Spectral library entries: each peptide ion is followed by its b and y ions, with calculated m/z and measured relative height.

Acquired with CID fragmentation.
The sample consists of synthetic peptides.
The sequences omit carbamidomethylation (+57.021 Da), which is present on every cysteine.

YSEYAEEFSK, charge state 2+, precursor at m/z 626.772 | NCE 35
234.145 (9) <y2>
251.103 (25) <b2>
320.153 (2) <y5++>
355.671 (3) <y6++>
380.145 (24) <b3>
381.213 (36) <y3>
437.203 (3) <y7++>
501.724 (6) <y8++>
510.256 (29) <y4>
543.209 (23) <b4>
545.240 (5) <y9++>
614.246 (10) <b5>
639.298 (42) <y5>
710.336 (94) <y6>
743.288 (14) <b6>
872.331 (13) <b7>
873.399 (100) <y7>
1002.441 (86) <y8>
1019.399 (7) <b8>
1089.474 (30) <y9>
1106.431 (14) <b9>

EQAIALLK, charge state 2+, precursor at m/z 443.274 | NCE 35
147.113 (24) <y1>
258.108 (9) <b2>
260.197 (100) <y2>
279.205 (1) <y5++>
314.723 (2) <y6++>
329.146 (3) <b3>
373.281 (94) <y3>
444.318 (1) <y4>
513.267 (1) <b5>
557.402 (40) <y5>
626.351 (1) <b6>
628.439 (69) <y6>
739.435 (3) <b7>
756.498 (1) <y7>

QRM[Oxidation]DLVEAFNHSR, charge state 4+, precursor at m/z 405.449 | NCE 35
143.087 (1) <b2++>
171.756 (1) <y4+++>
175.119 (5) <y1>
200.109 (2) <y3++>
244.458 (2) <y6+++>
257.130 (4) <y4++>
262.151 (5) <y2>
274.118 (13) <b4++>
285.167 (1) <b2>
287.472 (1) <y7+++>
320.495 (13) <y8+++>
330.660 (34) <b5++>
330.664 (34) <y5++>
358.189 (11) <y9+++>
366.183 (39) <y6++>
380.195 (23) <b6++>
396.532 (30) <y10+++>
399.210 (28) <y3>
430.704 (80) <y7++>
432.202 (7) <b3>
444.716 (2) <b7++>
445.543 (6) <y11+++>
453.215 (2) <b11+++>
480.234 (100) <b8++>
480.238 (100) <y8++>
497.577 (2) <y12+++>
513.253 (9) <y4>
536.780 (20) <y9++>
547.229 (13) <b4>
594.294 (2) <y10++>
660.313 (14) <b5>
660.321 (14) <y5>
667.812 (1) <y11++>
679.320 (1) <b11++>
731.358 (2) <y6>
759.382 (1) <b6>
860.401 (1) <y7>
888.424 (1) <b7>
959.461 (1) <b8>
959.469 (1) <y8>

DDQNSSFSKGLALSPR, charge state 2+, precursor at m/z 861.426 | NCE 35
272.172 (7) <y2>
359.120 (24) <b3>
359.204 (24) <y3>
421.266 (1) <y8++>
472.288 (16) <y4>
473.163 (8) <b4>
505.215 (1) <b9++>
538.317 (1) <y10++>
543.325 (43) <y5>
560.195 (7) <b5>
581.833 (3) <y11++>
590.267 (1) <b11++>
625.349 (10) <y12++>
625.786 (10) <b12++>
647.227 (2) <b6>
656.409 (13) <y6>
682.328 (19) <b13++>
682.370 (19) <y13++>
713.430 (99) <y7>
746.399 (96) <y14++>
774.370 (1) <b15++>
794.295 (5) <b7>
803.913 (100) <y15++>
841.525 (26) <y8>
881.327 (4) <b8>
928.557 (52) <y9>
1009.422 (3) <b9>
1066.444 (6) <b10>
1075.626 (35) <y10>
1162.658 (32) <y11>
1179.528 (16) <b11>
1249.690 (22) <y12>
1250.565 (15) <b12>
1363.649 (20) <b13>
1363.733 (20) <y13>
1450.681 (6) <b14>
1491.791 (1) <y14>
1547.734 (1) <b15>